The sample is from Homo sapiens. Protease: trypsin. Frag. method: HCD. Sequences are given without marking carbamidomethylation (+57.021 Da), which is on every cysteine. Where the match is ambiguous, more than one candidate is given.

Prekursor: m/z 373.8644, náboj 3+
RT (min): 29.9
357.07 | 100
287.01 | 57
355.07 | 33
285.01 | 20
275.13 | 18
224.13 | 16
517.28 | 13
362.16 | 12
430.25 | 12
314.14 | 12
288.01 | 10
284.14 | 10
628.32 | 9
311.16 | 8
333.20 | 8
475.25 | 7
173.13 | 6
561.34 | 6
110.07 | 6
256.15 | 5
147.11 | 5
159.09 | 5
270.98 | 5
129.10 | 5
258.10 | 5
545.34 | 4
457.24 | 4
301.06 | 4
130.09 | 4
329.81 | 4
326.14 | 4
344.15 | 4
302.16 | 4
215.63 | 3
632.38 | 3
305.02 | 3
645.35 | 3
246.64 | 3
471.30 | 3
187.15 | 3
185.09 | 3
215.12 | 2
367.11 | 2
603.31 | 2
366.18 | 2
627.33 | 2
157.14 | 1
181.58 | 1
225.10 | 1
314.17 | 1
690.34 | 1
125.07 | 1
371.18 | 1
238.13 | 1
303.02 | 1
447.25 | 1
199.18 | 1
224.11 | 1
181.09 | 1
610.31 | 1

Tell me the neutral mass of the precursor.
Neutral mass: 1118.571 Da; formula: (m/z − 1.00728) × 3.

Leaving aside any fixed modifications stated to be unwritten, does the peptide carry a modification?
Nope.

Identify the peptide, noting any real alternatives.
HHSLQSPWK
Confidence: very high, 99%

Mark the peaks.
110.07 [imm. H], 129.10 [y1-H2O], 130.09 [y1-NH3], 147.11 [y1], 159.09 [imm. W], 181.58 [b3^2+], 215.63 [y3^2+], 238.13 [b4^2+], 275.13 [b2], 302.16 [b5^2+], 314.17 [y5-H2O^2+], 333.20 [y2], 344.15 [b3-H2O], 362.16 [b3], 371.18 [internal SPW], 430.25 [y3], 447.25 [a4], 457.24 [b4-H2O], 475.25 [b4], 517.28 [y4], 603.31 [b5], 627.33 [y5-H2O], 628.32 [y5-NH3], 645.35 [y5], 690.34 [b6]

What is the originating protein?
Golgin-45 (BLZF1, Q9H2G9), residues 44 to 52.